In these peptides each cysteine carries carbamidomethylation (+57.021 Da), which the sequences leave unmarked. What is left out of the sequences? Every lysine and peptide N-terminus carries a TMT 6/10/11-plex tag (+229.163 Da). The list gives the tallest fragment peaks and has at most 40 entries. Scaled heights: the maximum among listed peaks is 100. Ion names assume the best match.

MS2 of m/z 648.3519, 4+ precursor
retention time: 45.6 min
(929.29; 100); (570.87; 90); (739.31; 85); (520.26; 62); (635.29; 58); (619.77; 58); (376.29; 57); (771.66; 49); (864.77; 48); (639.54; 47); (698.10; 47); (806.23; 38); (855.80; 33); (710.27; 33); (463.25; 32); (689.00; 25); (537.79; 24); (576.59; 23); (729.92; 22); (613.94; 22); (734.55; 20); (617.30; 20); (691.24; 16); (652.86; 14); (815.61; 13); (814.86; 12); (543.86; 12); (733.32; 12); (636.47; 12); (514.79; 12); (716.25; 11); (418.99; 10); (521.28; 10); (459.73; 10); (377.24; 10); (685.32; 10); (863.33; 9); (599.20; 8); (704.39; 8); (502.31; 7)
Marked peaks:
376.29	y1 +K
463.25	y2 +S
520.26	y3 +G
635.29	y4 +D
863.33	y6 +EV
418.99	b6^2
698.10	b12^2
771.66	b13^2 +F
814.86	b14^2 +S
864.77	b15^2 +V
929.29	b16^2 +E
502.31	y3-H2O
617.30	y4-H2O
689.00	b12-H2O^2
377.24	y1 iso1
521.28	y3 iso1
636.47	y4 iso1
Call: VHTVVASNNGSVFSVEVDGSK
ID confidence: 0.99
Also possible: none
Molecular formula: C107[13C]8H186N28[15N]2O37; Calculated monoisotopic mass: 2589.3804 Da; Precursor error: -0.7 ppm; Intensity explained: 48%; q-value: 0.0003; Observed mass: 2589.378 Da

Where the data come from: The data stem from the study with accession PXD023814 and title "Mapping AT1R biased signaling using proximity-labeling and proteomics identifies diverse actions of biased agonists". The sample comes from Homo sapiens. Recorded for this sample: material: cells (streptavidin-enriched proximity-labeled proteins); genotype: doxycycline-inducible AT1R-APEX overexpression; extract: biotin-streptavidin enrichment; method: TMT multiplexed labeling, Orbitrap. Enzymatic digestion was performed using trypsin. The fragmentation method was CID. Fragments were measured at unit resolution, so match them within 0.5 m/z.